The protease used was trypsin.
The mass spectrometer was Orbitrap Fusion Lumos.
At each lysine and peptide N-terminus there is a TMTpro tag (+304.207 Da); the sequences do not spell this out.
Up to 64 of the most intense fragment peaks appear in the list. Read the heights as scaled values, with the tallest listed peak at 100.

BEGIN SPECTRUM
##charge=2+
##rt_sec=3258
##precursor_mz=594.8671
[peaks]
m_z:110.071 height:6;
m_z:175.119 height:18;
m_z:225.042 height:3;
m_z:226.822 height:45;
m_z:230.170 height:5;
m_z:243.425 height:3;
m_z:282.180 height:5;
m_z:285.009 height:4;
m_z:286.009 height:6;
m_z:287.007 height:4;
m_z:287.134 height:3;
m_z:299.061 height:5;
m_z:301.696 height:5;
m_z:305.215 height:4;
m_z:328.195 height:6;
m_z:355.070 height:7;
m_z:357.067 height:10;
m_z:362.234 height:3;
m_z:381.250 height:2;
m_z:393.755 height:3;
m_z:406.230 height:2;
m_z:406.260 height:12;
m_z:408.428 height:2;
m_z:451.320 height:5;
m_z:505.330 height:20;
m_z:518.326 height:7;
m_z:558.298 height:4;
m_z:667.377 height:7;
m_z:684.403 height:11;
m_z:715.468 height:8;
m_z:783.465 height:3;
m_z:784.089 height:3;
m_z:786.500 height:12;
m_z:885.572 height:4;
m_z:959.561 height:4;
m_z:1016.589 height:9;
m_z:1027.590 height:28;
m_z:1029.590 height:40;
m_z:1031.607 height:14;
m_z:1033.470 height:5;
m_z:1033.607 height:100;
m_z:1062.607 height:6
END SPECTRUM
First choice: TVPLAVER, probability 0.99
Mods: only the fixed ones
Molecular formula: C47[13C]7H94N12[15N]2O15
Precursor error: -0.2 ppm
Backbone bonds with an ion: 6 of 7
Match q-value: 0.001
Residues whose order the peaks leave open: P3-L4
Explained peaks: {"175.119": "y1+", "282.180": "int(PLA)", "287.134": "y2-NH3+", "305.215": "tag ion", "381.250": "int(VPLA)", "406.260": "b1+", "505.330": "b2+", "667.377": "y6-NH3+", "684.403": "y6+", "715.468": "b4+", "783.465": "y7+", "786.500": "b5+", "885.572": "b6+"}